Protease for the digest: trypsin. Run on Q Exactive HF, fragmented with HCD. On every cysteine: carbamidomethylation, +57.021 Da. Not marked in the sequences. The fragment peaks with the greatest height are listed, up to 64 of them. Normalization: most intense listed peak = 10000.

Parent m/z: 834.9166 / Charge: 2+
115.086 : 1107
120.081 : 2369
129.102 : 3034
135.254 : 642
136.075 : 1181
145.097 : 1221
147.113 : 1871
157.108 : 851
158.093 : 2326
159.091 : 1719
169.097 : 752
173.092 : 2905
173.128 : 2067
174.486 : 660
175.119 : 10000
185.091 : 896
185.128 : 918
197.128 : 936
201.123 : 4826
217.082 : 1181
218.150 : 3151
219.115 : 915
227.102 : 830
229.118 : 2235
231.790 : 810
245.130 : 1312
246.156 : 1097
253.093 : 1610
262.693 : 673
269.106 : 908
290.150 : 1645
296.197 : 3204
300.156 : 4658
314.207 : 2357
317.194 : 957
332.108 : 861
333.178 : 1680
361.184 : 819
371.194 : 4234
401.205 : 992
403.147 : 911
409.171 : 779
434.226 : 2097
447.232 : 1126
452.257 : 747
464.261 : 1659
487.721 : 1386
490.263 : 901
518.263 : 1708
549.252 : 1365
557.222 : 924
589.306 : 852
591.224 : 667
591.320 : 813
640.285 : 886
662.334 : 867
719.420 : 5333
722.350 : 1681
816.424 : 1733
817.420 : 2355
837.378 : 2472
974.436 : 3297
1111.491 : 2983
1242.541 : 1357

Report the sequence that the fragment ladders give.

The precursor m/z of 834.9166 at charge 2+ translates to a neutral mass of 1667.819 Da.

Beginning at water plus a proton (19.018), read the y ions from the C-terminus:
y1 175.119: +156.101 = R
y2 246.156: +71.037 = A
y3 317.194: +71.038 = A
y4 464.261: +147.067 = F
y6 722.350: +258.089 = a mass that would fit E + E
y7 837.378: +115.028 = D
y8 974.436: +137.058 = H
y9 1111.491: +137.055 = H
y10 1242.541: +131.050 = M
Taking the last y ion from MH+ leaves 426.28 = a gap (residues unknown)

b series, N-terminal residue first, counted from a proton (1.007):
b2 201.123: +200.116 = a gap that could be L/I + S, or T + V
b3 314.207: +113.084 = L/I

Joining the ladders at b 314.207 and y 1242.541: 113.09 = L/I

The steps fix [200.116]LLMHHD[258.089]FAAR, where a mass stands for residues that they leave open. I and L are not distinguished.

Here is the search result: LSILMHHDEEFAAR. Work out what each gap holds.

- LS: calculated 200.116, observed 200.116
- EE: calculated 258.085, observed 258.089
The whole peptide comes to 1667.809 Da, against 1667.819 measured.

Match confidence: almost certain
Matched peaks: imm(F) at 120.08; y1-H2O at 157.11; y1-NH3 at 158.09; a2 at 173.13; y1 at 175.12; b2 at 201.12; y2 at 246.16; internal-FAA at 290.15; b3-H2O at 296.20; b3 at 314.21; y3 at 317.19; y4-NH3 at 447.23; y4 at 464.26; y8++ at 487.72; y6 at 722.35; y7 at 837.38; y8 at 974.44; y9 at 1111.49; y10 at 1242.54